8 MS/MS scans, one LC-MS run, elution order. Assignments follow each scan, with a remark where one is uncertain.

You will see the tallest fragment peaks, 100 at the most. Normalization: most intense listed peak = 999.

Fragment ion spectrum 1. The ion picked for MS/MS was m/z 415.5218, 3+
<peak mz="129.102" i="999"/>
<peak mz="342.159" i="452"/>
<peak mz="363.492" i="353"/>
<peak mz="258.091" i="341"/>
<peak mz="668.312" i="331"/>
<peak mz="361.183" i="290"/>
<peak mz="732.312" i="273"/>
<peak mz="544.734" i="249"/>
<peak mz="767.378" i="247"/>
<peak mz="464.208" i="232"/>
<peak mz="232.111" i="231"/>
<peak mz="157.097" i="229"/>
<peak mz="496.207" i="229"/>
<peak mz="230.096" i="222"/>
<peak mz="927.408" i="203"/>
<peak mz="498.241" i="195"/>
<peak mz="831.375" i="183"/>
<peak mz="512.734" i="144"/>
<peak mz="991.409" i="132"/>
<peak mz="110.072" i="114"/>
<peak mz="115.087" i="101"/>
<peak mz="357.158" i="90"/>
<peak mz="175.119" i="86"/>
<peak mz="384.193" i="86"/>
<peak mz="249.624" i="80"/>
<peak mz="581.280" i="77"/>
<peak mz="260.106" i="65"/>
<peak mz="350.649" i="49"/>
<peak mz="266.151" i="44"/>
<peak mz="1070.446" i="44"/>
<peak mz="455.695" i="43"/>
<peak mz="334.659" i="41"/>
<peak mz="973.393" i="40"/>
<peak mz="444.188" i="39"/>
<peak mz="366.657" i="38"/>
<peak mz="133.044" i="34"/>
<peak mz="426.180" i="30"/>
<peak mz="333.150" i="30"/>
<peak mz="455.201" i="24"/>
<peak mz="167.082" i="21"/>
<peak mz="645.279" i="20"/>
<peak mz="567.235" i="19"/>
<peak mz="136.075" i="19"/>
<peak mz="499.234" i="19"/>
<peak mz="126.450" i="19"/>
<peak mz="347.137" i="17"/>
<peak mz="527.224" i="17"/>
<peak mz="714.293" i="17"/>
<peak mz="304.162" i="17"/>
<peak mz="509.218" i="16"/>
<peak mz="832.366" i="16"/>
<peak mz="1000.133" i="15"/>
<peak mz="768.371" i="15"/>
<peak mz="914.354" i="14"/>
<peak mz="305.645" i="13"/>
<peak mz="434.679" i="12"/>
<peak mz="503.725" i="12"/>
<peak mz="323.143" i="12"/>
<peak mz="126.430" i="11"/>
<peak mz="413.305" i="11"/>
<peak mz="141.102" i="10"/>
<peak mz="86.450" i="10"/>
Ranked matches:
1. GVPC[+57.0215]VSM[+15.9949]HGER (99%)
Modified residues: carbamidomethylation on C4 and oxidation on M7 | Formula: C49H81N17O17S2 | Precursor mass error: -0.2 ppm | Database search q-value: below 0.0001 | Species: Sordaria macrospora
Annotation: a2 = 129.102; y9^3 = 363.492; internal PC[+57.0215] = 258.091; y6-CH4SO = 668.312; y3 = 361.183; y6 = 732.312; y9^2 = 544.734; y7-CH4SO = 767.378; y8-CH4SO^2 = 464.208; internal C[+57.0215]V-CO = 232.111; b2 = 157.097; y8^2 = 496.207; internal PC[+57.0215]-CO = 230.096; y8-CH4SO = 927.408; y4 = 498.241; y7 = 831.375; y9-CH4SO^2 = 512.734; y8 = 991.409; imm H = 110.072; internal VPC[+57.0215] = 357.158; y1 = 175.119; y4^2 = 249.624; y5-CH4SO = 581.280; internal C[+57.0215]V = 260.106; b10 = 1070.446; y6-CH4SO^2 = 334.659; y8-H2O = 973.393; internal PC[+57.0215]VS = 444.188; y6^2 = 366.657; imm C(cam) = 133.044; y5 = 645.279; internal C[+57.0215]VS = 347.137; y6-H2O = 714.293; y2 = 304.162; y5^2 = 323.143

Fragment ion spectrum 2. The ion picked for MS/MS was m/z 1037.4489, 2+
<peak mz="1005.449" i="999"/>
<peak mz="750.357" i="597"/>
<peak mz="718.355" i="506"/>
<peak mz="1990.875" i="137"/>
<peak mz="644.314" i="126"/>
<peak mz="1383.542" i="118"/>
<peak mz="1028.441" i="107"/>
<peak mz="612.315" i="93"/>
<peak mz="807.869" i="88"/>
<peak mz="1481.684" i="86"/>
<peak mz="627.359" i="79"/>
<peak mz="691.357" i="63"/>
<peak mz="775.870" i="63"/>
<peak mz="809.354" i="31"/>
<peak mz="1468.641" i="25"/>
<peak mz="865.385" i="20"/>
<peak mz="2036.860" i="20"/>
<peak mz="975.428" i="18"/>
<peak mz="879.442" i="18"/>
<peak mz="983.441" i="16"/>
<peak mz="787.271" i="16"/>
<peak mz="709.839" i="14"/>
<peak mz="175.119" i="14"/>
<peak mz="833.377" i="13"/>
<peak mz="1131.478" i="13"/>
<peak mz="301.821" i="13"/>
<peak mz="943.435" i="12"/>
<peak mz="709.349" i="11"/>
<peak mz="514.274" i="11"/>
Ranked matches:
1. GTGEDDPDTSRHDIM[+15.9949]AQGR (90%)
Modified residues: oxidation on M15 | Formula: C80H128N28O35S | Precursor mass error: +0.7 ppm | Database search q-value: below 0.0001 | Species: Sordaria macrospora
Annotation: precursor-CH4SO^2 = 1005.449; y13^2 = 750.357; y13-CH4SO^2 = 718.355; y11^2 = 644.314; b13 = 1383.542; precursor-H2O^2 = 1028.441; y11-CH4SO^2 = 612.315; y14^2 = 807.869; y13-H2O = 1481.684; y6-CH4SO = 627.359; y6 = 691.357; y14-CH4SO^2 = 775.870; y15^2 = 865.385; y8-CH4SO = 879.442; b8 = 787.271; y1 = 175.119; y8 = 943.435; y5-CH4SO = 514.274

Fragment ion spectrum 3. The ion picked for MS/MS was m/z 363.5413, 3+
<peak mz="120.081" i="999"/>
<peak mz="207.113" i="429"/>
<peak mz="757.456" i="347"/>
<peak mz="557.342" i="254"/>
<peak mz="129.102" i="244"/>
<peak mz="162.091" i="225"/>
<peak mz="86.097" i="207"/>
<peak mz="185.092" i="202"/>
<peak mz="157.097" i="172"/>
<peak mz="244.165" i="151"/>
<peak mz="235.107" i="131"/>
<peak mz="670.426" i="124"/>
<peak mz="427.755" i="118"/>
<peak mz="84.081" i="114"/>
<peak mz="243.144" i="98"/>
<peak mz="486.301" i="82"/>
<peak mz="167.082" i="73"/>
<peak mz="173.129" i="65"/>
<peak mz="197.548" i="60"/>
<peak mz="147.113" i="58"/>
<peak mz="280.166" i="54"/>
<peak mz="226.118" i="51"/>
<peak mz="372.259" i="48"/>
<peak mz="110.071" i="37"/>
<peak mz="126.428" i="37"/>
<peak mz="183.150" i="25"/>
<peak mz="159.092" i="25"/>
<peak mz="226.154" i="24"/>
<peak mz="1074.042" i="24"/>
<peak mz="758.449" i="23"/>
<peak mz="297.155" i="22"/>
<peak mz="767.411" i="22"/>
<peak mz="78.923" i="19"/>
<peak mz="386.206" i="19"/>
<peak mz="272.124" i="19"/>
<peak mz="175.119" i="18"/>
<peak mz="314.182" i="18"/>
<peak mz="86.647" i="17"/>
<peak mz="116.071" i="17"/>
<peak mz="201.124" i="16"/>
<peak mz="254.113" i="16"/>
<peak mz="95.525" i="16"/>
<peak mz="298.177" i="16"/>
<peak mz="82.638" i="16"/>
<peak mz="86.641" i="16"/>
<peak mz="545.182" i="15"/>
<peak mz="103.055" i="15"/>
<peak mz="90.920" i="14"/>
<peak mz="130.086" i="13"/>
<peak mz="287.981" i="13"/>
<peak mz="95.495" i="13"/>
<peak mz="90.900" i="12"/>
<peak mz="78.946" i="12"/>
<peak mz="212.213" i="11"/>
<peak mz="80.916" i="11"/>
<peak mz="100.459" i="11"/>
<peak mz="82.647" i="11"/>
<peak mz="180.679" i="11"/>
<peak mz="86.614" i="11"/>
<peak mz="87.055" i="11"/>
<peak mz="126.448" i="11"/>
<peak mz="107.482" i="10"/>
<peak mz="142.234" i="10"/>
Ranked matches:
1. FSPSLANKPK (99%)
Modified residues: none | Formula: C50H81N13O14 | Precursor mass error: -0.5 ppm | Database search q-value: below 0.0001 | Species: Sordaria macrospora
Annotation: imm F = 120.081; a2 = 207.113; y7 = 757.456; y5 = 557.342; y1-H2O = 129.102; imm L/I = 86.097; internal SP = 185.092; internal SP-CO = 157.097; y2 = 244.165; b2 = 235.107; y6 = 670.426; y8^2 = 427.755; imm K-NH3 = 84.081; internal NK = 243.144; y4 = 486.301; internal SP-H2O = 167.082; internal SL-CO = 173.129; y1 = 147.113; internal PSL-H2O = 280.166; y3 = 372.259; y2-H2O = 226.154; internal SLAN = 386.206; internal SPS = 272.124; internal ANK = 314.182; internal SL = 201.124; internal SPS-H2O = 254.113; internal PSL = 298.177; y1-NH3 = 130.086; imm N = 87.055

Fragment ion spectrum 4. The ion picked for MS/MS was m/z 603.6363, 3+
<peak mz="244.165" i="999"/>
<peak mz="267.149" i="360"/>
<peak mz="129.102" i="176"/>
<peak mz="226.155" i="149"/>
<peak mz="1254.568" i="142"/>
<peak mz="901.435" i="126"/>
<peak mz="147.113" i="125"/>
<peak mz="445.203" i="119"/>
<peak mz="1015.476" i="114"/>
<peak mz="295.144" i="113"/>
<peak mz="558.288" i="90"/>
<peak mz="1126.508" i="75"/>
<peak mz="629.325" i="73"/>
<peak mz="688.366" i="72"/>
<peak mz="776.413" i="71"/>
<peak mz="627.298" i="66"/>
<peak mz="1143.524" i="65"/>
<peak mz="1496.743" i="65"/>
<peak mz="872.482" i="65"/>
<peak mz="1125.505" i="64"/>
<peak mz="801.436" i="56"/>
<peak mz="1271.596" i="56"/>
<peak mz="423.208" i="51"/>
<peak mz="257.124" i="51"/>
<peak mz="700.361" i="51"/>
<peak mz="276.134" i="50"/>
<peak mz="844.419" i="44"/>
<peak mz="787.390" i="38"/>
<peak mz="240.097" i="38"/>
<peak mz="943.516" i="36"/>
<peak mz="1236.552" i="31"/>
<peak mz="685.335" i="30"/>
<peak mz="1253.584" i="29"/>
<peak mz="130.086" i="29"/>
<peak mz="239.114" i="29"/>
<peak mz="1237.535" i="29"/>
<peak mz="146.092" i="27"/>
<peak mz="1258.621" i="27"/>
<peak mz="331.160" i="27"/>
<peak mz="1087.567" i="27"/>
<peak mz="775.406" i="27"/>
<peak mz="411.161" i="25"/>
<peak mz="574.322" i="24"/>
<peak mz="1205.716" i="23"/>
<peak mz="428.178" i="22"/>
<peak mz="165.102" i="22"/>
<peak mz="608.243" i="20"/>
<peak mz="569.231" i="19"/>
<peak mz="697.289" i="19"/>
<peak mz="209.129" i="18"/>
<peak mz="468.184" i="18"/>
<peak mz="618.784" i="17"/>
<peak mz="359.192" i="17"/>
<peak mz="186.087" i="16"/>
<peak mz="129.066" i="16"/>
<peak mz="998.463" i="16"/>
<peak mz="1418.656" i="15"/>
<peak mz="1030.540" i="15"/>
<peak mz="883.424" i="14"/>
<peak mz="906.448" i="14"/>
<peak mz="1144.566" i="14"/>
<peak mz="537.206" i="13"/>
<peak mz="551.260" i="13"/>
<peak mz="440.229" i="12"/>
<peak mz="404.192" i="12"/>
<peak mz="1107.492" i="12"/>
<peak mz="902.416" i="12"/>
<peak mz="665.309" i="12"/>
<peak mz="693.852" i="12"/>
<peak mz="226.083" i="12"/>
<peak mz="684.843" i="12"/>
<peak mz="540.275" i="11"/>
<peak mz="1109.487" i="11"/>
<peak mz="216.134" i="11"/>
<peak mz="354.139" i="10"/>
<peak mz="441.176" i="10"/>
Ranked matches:
1. FFQQNGGSAALNSKDPK (99%)
Modified residues: none | Formula: C79H121N23O26 | Precursor mass error: +1.0 ppm | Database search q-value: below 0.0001 | Species: Sordaria macrospora
Annotation: y2 = 244.165; a2 = 267.149; y1-H2O = 129.102; y2-H2O = 226.155; y1 = 147.113; internal NSKD = 445.203; b2 = 295.144; y6 = 688.366; y15-H2O = 1496.743; y8 = 872.482; y7 = 801.436; b3 = 423.208; internal QQ = 257.124; internal FQ = 276.134; y9 = 943.516; y14-NH3^2 = 685.335; y1-NH3 = 130.086; y13 = 1258.621; internal SKD = 331.160; y11 = 1087.567; y5 = 574.322; y3 = 359.192; y10 = 1030.540; b4 = 551.260; internal FQQ = 404.192; b5 = 665.309; y14^2 = 693.852; y14-H2O^2 = 684.843; internal SK = 216.134

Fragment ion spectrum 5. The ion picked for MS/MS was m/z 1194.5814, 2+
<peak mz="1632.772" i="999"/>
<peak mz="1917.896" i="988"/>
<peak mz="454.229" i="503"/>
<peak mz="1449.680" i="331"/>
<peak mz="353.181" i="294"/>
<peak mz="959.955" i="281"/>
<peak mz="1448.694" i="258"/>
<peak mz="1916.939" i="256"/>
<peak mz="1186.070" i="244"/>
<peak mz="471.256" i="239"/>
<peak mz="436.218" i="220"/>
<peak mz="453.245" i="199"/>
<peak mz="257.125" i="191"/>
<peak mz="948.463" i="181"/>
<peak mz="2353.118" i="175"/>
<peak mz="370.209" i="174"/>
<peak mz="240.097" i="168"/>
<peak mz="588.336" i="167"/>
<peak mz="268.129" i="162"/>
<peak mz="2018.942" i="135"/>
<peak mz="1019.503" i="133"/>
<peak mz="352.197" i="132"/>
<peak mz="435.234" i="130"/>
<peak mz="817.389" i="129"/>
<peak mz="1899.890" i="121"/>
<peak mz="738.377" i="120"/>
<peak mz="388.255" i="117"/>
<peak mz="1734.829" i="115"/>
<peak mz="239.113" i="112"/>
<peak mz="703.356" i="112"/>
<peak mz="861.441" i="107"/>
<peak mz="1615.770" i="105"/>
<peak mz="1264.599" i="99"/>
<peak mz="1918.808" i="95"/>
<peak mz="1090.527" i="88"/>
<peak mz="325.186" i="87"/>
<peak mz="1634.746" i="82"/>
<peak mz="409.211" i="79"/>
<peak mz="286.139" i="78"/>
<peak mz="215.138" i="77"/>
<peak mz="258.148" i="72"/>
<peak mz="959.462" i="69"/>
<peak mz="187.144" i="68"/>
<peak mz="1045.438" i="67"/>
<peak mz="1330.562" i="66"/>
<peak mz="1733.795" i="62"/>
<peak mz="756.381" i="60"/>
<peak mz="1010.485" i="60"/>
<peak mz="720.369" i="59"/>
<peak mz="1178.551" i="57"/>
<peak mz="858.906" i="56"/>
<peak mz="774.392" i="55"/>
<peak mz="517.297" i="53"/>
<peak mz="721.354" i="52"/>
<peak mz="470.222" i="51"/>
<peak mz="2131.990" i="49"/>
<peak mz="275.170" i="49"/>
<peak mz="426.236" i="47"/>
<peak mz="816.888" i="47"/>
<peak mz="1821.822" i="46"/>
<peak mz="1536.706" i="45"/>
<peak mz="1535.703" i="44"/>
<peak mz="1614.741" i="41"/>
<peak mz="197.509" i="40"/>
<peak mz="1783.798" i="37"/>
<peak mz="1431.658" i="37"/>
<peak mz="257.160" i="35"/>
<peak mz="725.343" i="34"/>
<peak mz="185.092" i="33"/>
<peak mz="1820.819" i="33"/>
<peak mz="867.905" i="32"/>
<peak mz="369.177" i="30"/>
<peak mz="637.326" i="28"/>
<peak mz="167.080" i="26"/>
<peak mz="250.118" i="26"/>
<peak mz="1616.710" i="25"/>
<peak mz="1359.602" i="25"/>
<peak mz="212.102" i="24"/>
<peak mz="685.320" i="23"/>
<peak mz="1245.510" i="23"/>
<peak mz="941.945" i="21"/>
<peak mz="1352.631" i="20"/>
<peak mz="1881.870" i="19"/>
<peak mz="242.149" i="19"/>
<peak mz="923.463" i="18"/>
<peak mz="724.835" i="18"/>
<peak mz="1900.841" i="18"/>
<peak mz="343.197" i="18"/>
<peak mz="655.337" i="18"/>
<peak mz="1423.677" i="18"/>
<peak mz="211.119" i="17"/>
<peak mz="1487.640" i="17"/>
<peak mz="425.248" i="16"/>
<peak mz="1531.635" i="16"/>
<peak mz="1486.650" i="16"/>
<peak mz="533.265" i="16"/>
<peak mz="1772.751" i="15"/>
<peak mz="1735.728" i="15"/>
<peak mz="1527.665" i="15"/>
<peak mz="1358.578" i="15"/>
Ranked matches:
1. QQLTPSTPSPSSSAASSADAELQK (99%)
Modified residues: none | Formula: C98H162N28O41 | Precursor mass error: +1.3 ppm | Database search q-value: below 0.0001 | Species: Sordaria macrospora
Annotation: y17 = 1632.772; y20 = 1917.896; b4-NH3 = 454.229; b3-NH3 = 353.181; y15 = 1448.694; precursor-NH3^2 = 1186.070; b4 = 471.256; b4-H2O = 453.245; b2 = 257.125; y9 = 948.463; b3 = 370.209; b2-NH3 = 240.097; y5 = 588.336; internal TPS-H2O = 268.129; y21 = 2018.942; y10 = 1019.503; b3-H2O = 352.197; y20-H2O = 1899.890; b7-H2O = 738.377; y3 = 388.255; b2-H2O = 239.113; y6 = 703.356; y8 = 861.441; y17-NH3 = 1615.770; y13 = 1264.599; y11 = 1090.527; internal QLT-H2O = 325.186; internal TPS = 286.139; internal LT = 215.138; y2-NH3 = 258.148; y20^2 = 959.462; internal LT-CO = 187.144; y18 = 1733.795; b7 = 756.381; y18-NH3^2 = 858.906; y7 = 774.392; y4 = 517.297; internal PSTPS = 470.222; y2 = 275.170; y17^2 = 816.888; y19 iso1 = 1821.822; y16 iso1 = 1536.706; y16 = 1535.703; b17 = 1614.741; b19-NH3 = 1783.798; y15-NH3 = 1431.658; y2-H2O = 257.160; internal PS = 185.092; y19 = 1820.819; internal PSPS = 369.177; b6-H2O = 637.326; internal PS-H2O = 167.080; b14-NH3 = 1352.631; internal QL = 242.149; b9-NH3 = 923.463; y15^2 = 724.835; y20-NH3 = 1900.841; internal QLT = 343.197; b6 = 655.337; b15-NH3 = 1423.677

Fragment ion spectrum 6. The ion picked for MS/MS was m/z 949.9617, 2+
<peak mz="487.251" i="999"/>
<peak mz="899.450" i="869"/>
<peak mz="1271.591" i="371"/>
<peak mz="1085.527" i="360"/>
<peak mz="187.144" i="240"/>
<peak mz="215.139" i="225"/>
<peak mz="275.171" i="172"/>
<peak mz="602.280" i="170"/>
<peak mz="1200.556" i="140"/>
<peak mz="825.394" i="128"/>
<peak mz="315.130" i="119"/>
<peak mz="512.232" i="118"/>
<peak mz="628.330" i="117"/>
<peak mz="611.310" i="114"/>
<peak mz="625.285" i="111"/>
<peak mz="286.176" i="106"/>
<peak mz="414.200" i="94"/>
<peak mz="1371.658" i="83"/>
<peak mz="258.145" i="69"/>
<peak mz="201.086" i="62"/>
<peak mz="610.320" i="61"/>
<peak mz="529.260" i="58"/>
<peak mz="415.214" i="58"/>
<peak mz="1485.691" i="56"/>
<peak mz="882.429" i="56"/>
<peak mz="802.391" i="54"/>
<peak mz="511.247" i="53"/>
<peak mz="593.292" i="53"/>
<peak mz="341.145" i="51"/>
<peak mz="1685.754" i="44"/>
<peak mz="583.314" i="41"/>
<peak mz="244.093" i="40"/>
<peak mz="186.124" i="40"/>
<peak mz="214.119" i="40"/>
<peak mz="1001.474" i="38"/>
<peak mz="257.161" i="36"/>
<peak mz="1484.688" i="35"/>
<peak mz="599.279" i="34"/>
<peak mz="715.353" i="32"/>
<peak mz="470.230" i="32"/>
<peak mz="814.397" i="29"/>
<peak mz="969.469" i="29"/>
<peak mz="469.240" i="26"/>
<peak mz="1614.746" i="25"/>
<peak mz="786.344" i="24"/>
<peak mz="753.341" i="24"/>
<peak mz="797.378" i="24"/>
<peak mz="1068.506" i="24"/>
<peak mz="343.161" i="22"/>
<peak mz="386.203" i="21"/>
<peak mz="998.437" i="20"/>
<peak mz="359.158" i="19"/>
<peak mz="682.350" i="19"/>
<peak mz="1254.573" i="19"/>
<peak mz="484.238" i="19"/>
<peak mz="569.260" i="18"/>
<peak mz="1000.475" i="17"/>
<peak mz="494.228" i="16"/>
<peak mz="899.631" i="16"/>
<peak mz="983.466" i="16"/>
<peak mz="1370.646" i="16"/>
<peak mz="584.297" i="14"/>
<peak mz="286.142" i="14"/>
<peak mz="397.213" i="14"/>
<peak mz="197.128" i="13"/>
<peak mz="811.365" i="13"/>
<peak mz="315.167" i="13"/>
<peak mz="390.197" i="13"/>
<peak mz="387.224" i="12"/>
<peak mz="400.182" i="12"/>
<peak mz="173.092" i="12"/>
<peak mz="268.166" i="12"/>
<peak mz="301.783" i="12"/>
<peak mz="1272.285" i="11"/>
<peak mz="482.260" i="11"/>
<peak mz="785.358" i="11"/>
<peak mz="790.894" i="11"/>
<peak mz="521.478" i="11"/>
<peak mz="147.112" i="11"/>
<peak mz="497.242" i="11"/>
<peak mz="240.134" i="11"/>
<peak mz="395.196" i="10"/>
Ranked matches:
1. TLAENVADWPSLDPDQK (99%)
Modified residues: none | Formula: C83H127N21O30 | Precursor mass error: +1.6 ppm | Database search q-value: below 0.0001 | Species: Sordaria macrospora
Annotation: y4 = 487.251; y8 = 899.450; y11 = 1271.591; y9 = 1085.527; a2 = 187.144; b2 = 215.139; y2 = 275.171; y5 = 602.280; y10 = 1200.556; internal AEN = 315.130; b5-NH3 = 512.232; b6 = 628.330; b6-NH3 = 611.310; internal PSLDPD = 625.285; b3 = 286.176; internal AENV = 414.200; y2-NH3 = 258.145; internal AE = 201.086; b6-H2O = 610.320; b5 = 529.260; b4 = 415.214; y13 iso1 = 1485.691; y8-NH3 = 882.429; y7 = 802.391; b5-H2O = 511.247; internal PDQ = 341.145; internal EN = 244.093; internal NV-CO = 186.124; internal NV = 214.119; y2-H2O = 257.161; y13 = 1484.688; y6 = 715.353; y4-NH3 = 470.230; b8 = 814.397; y4-H2O = 469.240; b8-NH3 = 797.378; y9-NH3 = 1068.506; internal ENV = 343.161; b7-NH3 = 682.350; y11-NH3 = 1254.573; b9 = 1000.475; y12 = 1370.646; b4-H2O = 397.213; b2-H2O = 197.128; y3 = 390.197; a4 = 387.224; internal NVAD = 400.182; internal AE-CO = 173.092; b3-H2O = 268.166; y7-NH3 = 785.358; y1 = 147.112

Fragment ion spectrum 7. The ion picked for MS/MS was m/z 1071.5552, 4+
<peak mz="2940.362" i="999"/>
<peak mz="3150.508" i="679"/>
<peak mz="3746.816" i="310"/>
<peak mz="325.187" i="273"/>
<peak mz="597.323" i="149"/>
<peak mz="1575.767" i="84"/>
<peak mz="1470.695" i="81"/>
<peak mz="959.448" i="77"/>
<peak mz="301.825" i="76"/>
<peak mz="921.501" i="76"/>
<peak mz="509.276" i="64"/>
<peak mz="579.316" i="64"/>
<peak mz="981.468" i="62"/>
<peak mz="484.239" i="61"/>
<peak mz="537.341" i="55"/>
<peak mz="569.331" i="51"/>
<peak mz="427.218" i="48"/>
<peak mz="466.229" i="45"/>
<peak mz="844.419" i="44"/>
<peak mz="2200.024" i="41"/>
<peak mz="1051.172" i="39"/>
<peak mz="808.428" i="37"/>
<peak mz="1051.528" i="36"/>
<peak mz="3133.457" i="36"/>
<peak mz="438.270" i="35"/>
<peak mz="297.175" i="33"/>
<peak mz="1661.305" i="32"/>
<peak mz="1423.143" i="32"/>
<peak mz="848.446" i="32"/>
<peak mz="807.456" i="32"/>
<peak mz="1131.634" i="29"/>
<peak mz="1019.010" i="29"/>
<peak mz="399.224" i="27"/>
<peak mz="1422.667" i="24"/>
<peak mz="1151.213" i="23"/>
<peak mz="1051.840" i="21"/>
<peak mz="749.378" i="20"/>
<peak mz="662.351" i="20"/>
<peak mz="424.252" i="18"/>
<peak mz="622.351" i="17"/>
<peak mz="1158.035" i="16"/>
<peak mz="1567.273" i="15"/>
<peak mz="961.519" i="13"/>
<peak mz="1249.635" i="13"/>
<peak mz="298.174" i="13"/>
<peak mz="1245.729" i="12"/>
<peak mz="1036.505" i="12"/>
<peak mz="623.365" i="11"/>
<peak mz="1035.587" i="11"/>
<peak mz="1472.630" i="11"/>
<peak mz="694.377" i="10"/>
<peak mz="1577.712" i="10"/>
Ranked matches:
1. LVPNIPTVEGIPIPPTTTKDEGSWLRPQTADDVNNPASSR (60%)
Annotation: y27 = 2940.362; y29 = 3150.508; y35 = 3746.816; internal PNI = 325.187; internal PTVEGI = 597.323; y29^2 = 1575.767; y27^2 = 1470.695; y9 = 959.448; internal PTVEG = 484.239; b5 = 537.341; internal PTVE = 427.218; y8 = 844.419; y20 = 2200.024; y29-NH3 = 3133.457; internal VEGI = 399.224; b4 = 424.252; internal PNIPTV = 622.351; y21^2 = 1158.035; y29-NH3^2 = 1567.273; y35^3 = 1249.635; internal PTV = 298.174

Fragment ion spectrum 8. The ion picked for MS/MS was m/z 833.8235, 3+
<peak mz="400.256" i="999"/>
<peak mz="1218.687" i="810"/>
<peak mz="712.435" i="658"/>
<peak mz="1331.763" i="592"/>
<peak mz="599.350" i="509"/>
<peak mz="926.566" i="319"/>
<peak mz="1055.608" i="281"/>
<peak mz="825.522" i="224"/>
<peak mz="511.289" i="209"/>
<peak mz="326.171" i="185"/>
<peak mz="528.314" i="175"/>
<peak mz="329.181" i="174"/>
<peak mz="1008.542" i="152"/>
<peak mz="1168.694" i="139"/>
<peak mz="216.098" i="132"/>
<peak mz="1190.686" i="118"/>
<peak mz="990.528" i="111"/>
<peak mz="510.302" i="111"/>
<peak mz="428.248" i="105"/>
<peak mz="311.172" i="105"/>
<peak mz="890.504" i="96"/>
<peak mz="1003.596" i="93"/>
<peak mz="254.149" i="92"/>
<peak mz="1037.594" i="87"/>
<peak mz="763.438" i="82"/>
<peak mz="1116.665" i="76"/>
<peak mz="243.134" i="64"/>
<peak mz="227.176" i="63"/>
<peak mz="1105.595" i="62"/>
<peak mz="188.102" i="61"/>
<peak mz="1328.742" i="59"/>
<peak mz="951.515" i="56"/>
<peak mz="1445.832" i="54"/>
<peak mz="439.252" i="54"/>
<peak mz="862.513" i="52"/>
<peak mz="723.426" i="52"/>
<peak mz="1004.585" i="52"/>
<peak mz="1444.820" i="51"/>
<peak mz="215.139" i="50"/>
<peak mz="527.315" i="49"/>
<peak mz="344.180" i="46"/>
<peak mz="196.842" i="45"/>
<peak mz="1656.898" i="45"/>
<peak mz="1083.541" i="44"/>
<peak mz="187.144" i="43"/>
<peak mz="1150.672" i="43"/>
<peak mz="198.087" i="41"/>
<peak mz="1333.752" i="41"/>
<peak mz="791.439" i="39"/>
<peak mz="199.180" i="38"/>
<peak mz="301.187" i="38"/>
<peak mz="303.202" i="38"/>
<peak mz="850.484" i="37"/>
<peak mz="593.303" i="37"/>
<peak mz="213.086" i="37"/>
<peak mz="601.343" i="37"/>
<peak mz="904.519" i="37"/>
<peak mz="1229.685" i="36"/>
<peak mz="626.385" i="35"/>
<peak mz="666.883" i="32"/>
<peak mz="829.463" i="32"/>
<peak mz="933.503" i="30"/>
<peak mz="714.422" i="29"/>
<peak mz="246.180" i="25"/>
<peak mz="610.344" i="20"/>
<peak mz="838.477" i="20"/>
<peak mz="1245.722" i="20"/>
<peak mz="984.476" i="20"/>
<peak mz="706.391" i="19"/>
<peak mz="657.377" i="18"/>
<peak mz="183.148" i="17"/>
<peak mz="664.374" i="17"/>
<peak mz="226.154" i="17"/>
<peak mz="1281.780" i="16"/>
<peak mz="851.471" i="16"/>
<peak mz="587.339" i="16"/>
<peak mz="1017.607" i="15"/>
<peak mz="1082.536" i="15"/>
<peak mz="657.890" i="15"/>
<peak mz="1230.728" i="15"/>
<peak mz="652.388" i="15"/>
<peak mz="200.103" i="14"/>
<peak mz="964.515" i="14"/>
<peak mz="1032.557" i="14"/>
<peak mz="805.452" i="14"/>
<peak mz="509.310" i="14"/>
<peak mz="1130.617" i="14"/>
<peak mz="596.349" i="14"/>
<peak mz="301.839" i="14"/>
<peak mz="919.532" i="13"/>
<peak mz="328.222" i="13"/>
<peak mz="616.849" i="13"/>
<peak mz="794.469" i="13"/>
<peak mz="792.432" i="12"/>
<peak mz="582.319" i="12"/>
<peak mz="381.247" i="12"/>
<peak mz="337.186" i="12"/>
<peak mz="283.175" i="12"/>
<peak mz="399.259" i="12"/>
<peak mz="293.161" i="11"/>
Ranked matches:
1. NTIVVVHSTGPIILETILAQPGVK (99%)
Modified residues: none | Formula: C114H195N29O33 | Precursor mass error: +0.6 ppm | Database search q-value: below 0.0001 | Species: Sordaria macrospora
Annotation: y4 = 400.256; b12 = 1218.687; y7 = 712.435; b13 = 1331.763; y6 = 599.350; y9 = 926.566; y10 = 1055.608; y8 = 825.522; y5-NH3 = 511.289; internal LET-H2O = 326.171; y5 = 528.314; b3 = 329.181; b10 = 1008.542; y11 = 1168.694; b2 = 216.098; a12 = 1190.686; b10-H2O = 990.528; b4 = 428.248; b3-H2O = 311.172; internal PGV = 254.149; y10-H2O = 1037.594; b7 = 763.438; internal LE = 243.134; internal II = 227.176; b11 = 1105.595; a2 = 188.102; b9 = 951.515; internal TI = 215.139; b5 = 527.315; internal LET = 344.180; internal TI-CO = 187.144; y11-H2O = 1150.672; b2-H2O = 198.087; internal II-CO = 199.180; a3 = 301.187; y3 = 303.202; b8 = 850.484; b6 = 626.385; b16-NH3^2 = 829.463; b9-H2O = 933.503; b14-NH3^2 = 714.422; y2 = 246.180; b13-H2O^2 = 657.377; y12 = 1281.780; internal AQ = 200.103; b5-H2O = 509.310; internal TIL = 328.222; y6-NH3 = 582.319; internal GPII = 381.247; internal TILA = 399.259

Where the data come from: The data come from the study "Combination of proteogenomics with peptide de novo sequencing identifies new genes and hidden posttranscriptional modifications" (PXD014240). The sample under study is from Sordaria macrospora. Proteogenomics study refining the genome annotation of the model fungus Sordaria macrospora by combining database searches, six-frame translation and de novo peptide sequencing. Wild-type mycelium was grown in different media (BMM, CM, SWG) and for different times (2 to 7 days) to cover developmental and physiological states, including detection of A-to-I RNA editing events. Conditions of this sample: strain: R19027 (wild type); genotype: wild type; genome: PRJNA391581; material: mycelium; time: 7 days; medium: BMM liquid medium; method: trypsin digestion, pH 8. Enzymatic digestion was performed using trypsin.